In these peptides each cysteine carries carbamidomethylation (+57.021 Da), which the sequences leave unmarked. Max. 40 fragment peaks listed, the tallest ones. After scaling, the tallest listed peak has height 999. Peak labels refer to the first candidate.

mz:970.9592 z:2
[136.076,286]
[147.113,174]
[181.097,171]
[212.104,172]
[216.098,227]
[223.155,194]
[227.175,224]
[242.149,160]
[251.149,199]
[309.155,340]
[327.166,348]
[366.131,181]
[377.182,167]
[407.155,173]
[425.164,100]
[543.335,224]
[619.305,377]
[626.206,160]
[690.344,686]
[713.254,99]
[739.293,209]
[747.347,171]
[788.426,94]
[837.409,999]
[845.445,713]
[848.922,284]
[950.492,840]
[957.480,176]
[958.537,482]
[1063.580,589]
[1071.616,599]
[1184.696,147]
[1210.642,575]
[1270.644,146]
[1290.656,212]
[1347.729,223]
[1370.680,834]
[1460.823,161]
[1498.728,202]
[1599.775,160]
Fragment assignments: 147.11 (y1 +K) | 619.31 (y5) | 690.34 (y6 +A) | 837.41 (y7 +F) | 950.49 (y8 +L) | 1063.58 (y9 +L) | 1210.64 (y10 +F) | 1370.68 (y11 +C) | 1498.73 (y12 +Q) | 1599.78 (y13 +T) | 848.92 (y14(2+) +P) | 425.16 (b4-H2O) | 713.25 (b6-H2O) | 227.18 (internal-LL) | 309.16 (internal-PTQ-H2O) | 327.17 (internal-PTQ) | 747.35 (internal-PTQCFL)
Potential peptides:
#1 EDPTQCFLLFANQTEK 0.99
Modified residues: only the fixed ones
Calculated mass: 1939.8986 Da
Protein: NADH-cytochrome b5 reductase 1 (CYB5R1, Q9UHQ9)
Order not fixed by the main ion series: E1-D2, N12-E15

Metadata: The sample under study is from Homo sapiens. Sample conditions: strain: HCA2-hTert; material: primary fibroblasts; genotype: ATG7 knockout; treatment: heavy SILAC labeling (13C6 Arg, 13C6 Lys); time: 2 days of labeling; medium: SILAC MEM with 15% dialyzed FBS; setting: confluent quiescent culture. How were the ions fragmented? By HCD.